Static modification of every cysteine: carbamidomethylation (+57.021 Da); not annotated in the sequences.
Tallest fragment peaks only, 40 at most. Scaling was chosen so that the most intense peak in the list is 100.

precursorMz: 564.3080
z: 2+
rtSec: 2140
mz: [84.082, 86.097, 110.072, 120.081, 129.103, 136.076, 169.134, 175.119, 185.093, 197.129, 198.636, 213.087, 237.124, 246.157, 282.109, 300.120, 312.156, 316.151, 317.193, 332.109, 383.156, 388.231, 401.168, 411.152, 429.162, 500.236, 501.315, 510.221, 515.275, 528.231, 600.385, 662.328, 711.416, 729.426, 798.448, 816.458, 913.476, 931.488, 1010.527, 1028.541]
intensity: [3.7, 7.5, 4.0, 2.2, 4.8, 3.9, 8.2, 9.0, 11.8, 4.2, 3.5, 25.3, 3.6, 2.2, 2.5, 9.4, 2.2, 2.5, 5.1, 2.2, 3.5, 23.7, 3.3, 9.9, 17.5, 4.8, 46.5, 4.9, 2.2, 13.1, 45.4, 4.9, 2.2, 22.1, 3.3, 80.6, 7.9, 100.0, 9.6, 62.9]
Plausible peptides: {"VPDSEVIAAAR": "very strong"}
Elemental formula: C48H82N14O17
Monoisotopic mass: 1126.5982 Da
Mass error: +2.8 ppm
Intensity explained: 92%
Bond coverage: 10 of 10
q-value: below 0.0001
Precursor neutral mass: 1126.601 Da
Peak identities: 86.097: imm(L/I); 169.134: a(2); 175.119: y(1); 185.093: int PD-28; 197.129: b(2); 213.087: int PD; 246.157: y(2); 282.109: int PDS-18; 300.120: int PDS; 312.156: b(3); 316.151: int SEV; 317.193: y(3); 332.109: int DSE; 388.231: y(4); 429.162: int PDSE; 500.236: a(5); 501.315: y(5); 510.221: b(5)-18; 528.231: b(5); 600.385: y(6); 711.416: y(7)-18; 729.426: y(7); 798.448: y(8)-18; 816.458: y(8); 913.476: y(9)-18; 931.488: y(9); 1010.527: y(10)-18; 1028.541: y(10)

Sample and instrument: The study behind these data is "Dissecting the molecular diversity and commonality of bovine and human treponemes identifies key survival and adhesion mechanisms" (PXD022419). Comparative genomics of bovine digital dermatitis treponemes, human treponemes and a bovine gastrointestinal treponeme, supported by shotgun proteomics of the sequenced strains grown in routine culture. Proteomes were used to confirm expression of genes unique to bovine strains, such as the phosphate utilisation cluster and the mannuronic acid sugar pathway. The sample: organism: Treponema phagedenis; material: cell pellet. Protease: trypsin. Tandem mass spectra were obtained on Q Exactive.